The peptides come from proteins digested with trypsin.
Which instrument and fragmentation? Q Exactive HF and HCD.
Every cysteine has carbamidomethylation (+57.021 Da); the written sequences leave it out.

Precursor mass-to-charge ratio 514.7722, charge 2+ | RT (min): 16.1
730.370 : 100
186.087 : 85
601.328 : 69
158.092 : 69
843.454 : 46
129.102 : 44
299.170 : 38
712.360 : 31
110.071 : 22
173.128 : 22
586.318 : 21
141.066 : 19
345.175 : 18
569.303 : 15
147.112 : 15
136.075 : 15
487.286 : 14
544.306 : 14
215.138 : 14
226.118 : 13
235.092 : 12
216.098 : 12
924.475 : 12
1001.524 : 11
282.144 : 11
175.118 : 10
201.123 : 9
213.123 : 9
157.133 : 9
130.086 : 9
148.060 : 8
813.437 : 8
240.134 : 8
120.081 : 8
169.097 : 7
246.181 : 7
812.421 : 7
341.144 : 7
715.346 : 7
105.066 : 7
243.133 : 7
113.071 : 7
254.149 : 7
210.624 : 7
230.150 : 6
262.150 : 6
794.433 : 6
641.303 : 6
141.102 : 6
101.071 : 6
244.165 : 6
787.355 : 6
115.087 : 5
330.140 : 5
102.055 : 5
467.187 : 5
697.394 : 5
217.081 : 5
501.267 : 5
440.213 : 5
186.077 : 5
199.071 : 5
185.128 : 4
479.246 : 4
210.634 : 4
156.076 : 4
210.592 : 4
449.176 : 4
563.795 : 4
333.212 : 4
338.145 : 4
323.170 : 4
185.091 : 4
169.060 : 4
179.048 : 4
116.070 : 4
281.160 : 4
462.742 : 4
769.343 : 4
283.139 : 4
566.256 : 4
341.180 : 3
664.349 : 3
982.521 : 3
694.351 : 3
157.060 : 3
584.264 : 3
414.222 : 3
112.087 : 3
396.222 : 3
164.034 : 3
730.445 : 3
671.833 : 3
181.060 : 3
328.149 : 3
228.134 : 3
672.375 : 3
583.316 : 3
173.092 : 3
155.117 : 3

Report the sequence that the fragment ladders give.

A neutral mass of 1027.530 Da follows from the precursor at m/z 514.7722 with charge 2+.

y fragments, read from the C-terminus, starting with one water and one proton (19.018):
y1 147.112: +128.094 = K
y2 246.181: +99.069 = V
y3 333.212: +87.031 = S
y5 487.286: +154.074 = perhaps G + P (order unknown)
y6 544.306: +57.020 = G
y7 601.328: +57.022 = G
y8 730.370: +129.042 = E
y9 843.454: +113.084 = L/I
Delta (MH+ - last y): 185.08 = perhaps A + N, or G + Q (order unknown)

Series: b; read from: N-terminus; start: a proton (1.007):
b2 186.087: +185.080 = perhaps A + N, or G + Q (order unknown)
b3 299.170: +113.083 = L/I

Sequence with mass gaps: [185.080]LEGG[154.074]SVK. L = Leu or Ile.

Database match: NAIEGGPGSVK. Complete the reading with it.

NA weighs 185.080, for the gap of 185.080.
PG weighs 154.074, for the gap of 154.074.
Its calculated mass is 1027.530 Da, and the precursor gives 1027.530.

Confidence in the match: 99%
Explained peaks: 730.370: y(8); 186.087: b(2); 601.328: y(7); 158.092: a(2); 843.454: y(9); 129.102: y(1)-18; 299.170: b(3); 712.360: y(8)-18; 147.112: y(1); 487.286: y(5); 544.306: y(6); 215.138: internal IE-28; 282.144: b(3)-17; 157.133: internal AI-28; 130.086: y(1)-17; 246.181: y(2); 341.144: internal EGGP; 243.133: internal IE; 102.055: immonium E; 185.128: internal AI; 333.212: y(3); 169.060: b(2)-17; 281.160: b(3)-18; 341.180: internal PGSV; 583.316: y(7)-18